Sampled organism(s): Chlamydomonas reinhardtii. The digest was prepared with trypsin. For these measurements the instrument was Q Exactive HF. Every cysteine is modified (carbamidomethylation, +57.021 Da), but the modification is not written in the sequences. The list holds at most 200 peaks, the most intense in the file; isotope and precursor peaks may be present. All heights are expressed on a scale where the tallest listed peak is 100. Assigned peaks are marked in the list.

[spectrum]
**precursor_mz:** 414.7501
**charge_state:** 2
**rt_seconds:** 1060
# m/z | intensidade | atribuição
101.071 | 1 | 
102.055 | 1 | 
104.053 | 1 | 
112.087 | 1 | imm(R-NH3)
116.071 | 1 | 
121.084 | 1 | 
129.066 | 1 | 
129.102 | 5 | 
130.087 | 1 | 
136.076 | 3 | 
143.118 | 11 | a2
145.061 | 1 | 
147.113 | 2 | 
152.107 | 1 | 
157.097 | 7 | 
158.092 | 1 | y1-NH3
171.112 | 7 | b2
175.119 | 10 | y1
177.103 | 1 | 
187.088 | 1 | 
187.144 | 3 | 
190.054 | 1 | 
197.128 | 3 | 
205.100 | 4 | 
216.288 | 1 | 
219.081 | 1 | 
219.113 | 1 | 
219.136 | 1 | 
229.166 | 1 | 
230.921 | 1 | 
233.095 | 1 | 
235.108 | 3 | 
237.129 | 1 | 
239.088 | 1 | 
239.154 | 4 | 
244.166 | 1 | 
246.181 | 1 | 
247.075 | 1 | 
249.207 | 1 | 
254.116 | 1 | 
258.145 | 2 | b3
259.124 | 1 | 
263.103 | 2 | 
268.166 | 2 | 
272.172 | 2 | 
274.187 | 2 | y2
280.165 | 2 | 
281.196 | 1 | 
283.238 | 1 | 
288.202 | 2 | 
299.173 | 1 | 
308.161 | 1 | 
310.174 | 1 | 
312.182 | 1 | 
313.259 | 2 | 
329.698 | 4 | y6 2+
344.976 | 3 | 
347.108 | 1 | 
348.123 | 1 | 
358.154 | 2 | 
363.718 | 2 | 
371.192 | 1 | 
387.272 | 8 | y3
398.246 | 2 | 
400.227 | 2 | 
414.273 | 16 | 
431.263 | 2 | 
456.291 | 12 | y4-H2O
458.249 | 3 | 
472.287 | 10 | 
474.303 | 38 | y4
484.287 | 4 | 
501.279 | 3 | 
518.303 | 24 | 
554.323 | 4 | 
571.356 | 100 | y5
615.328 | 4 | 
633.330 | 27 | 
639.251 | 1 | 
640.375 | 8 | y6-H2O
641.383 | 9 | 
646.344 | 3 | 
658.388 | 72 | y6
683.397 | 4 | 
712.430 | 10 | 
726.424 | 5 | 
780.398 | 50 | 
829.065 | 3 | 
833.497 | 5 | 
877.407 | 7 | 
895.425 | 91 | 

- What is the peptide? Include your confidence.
  GLSPSLVR - 99%

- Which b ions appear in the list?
  b2 and b3.

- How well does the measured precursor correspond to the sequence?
  The calculated m/z comes out at 414.7505, for an error of -1.0 ppm.

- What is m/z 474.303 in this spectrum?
  Ion y4 is the peak at m/z 474.303: the last 4 residues (SLVR), charge 1+.

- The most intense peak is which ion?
  m/z 571.356 corresponds to y5, i.e. the last 5 residues (PSLVR), charge 1+.